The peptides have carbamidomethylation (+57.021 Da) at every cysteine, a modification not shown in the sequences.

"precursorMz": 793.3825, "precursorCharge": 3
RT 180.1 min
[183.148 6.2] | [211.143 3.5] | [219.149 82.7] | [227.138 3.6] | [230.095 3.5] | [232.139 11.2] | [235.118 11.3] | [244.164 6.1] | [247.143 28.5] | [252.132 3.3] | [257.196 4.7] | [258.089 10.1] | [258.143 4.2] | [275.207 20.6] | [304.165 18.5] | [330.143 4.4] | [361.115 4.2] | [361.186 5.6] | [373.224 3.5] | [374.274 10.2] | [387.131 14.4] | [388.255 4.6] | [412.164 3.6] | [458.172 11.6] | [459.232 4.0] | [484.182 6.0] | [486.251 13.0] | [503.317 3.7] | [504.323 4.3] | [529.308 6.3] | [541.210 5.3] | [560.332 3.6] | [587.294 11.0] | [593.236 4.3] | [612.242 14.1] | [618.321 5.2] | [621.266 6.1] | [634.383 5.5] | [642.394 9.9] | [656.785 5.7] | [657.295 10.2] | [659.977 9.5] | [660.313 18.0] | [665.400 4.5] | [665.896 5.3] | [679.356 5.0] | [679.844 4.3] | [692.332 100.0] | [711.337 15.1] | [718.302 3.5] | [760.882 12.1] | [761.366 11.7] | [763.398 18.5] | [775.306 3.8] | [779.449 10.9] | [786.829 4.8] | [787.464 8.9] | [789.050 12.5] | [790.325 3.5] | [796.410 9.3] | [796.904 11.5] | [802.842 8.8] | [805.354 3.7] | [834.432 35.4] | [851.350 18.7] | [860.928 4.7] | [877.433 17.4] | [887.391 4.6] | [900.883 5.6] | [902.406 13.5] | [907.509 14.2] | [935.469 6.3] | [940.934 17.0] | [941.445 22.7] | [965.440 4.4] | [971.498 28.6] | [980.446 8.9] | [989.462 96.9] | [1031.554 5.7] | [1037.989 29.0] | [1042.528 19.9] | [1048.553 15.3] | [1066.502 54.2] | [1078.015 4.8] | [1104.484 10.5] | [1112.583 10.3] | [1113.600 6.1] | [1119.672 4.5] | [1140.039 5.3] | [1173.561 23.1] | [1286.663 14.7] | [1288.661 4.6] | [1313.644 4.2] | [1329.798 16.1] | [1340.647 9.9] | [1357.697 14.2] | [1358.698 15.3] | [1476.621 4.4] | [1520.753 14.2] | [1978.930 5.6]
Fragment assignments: 275.21 y2, 374.27 y3, 503.32 y4, 763.40 y6, 834.43 y7, 971.50 y8, 486.25 y8++, 1042.53 y9, 1173.56 y10, 587.29 y10++, 1286.66 y11, 1357.70 y12, 679.36 y12++, 1520.75 y13, 760.88 y13++, 796.41 y14++, 860.93 y15++, 940.93 y16++, 989.46 y17++, 1037.99 y18++, 692.33 y18+++, 1066.50 y19++, 711.34 y19+++, 1140.04 y20++, 247.14 b2, 304.17 b3, 257.20 y2-H2O, 1340.65 y12-NH3, 980.45 y17-H2O++, 219.15 a2, 230.10 internal-PC-CO, 252.13 internal-GPP, 258.09 internal-PC, 361.12 internal-CEA, 387.13 internal-PCE, 412.16 internal-GPPC, 458.17 internal-PCEA, 484.18 internal-PPCE, 941.45 y16++ 13C, 1358.70 y12 13C
Rank 1: VFGPPCEAYALMAHAMEEVKK [0.99]
Formula: C106H164N26O30S3
Mass error: -0.5 ppm
Protein: KH domain-containing, RNA-binding, signal transduction-associated protein 1 (KHDRBS1, Q07666)
Observed mass: 2377.126 Da
Looks chimeric with: HPVLCQSLLPILVQHITGPVR (3+, m/z 793.12): 235.12 b2, 529.31 y5, 642.39 y6, 779.45 y7, 907.51 y8, 935.47 b8, 1048.55 b9, 1329.80 y12

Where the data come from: The biological material was derived from Homo sapiens. Sample conditions: strain: K562; treatment: none (nuclear proteome); extract: nuclear extract, FASP digest; method: label-free, SAX fractionation; fraction: SAX pH 4. Fragment ions were generated by HCD.